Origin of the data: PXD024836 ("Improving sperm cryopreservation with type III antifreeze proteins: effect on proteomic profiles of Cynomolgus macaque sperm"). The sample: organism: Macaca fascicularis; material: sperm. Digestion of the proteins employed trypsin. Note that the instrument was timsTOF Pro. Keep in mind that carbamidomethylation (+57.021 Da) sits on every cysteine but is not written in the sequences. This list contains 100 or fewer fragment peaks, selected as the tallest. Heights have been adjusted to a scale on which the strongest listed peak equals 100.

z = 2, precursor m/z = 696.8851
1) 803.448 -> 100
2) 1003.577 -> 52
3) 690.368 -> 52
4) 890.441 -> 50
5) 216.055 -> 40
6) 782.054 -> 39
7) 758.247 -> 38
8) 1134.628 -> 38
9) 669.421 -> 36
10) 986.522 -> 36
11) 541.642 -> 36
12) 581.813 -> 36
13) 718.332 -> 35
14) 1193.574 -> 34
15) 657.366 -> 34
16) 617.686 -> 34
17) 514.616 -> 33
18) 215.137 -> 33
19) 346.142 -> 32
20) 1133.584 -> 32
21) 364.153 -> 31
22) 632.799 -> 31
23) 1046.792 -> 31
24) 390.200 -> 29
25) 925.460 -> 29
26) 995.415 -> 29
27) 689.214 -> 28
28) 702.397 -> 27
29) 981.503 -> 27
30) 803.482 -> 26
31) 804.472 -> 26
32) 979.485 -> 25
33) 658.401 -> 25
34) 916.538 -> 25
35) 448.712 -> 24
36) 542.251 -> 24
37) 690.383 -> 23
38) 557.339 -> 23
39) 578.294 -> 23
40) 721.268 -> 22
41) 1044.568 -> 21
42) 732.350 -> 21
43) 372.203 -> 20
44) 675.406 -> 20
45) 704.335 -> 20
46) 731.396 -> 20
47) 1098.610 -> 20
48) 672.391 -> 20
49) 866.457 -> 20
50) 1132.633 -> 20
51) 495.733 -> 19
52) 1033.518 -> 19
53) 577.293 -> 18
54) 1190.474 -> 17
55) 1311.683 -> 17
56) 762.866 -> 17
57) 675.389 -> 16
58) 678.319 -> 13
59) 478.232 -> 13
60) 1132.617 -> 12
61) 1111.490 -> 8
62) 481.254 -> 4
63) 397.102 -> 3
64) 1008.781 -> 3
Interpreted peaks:
mz,ion
390.200,b3
577.293,y6
690.383,y7
803.448,y8
916.538,y9
1003.577,y10
1132.617,y11
Shortlist:
1. LFESLLLTQGGSK [99%]
PTMs: none; Chemical formula: C63H105N15O20; Calculated monoisotopic mass: 1391.7660 Da; Matched intensity: 15%; Bond coverage: 6 of 12; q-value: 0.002; Cleavage: one end was not made by the enzyme; Stretches of unproven order: L1-F2, T8-K13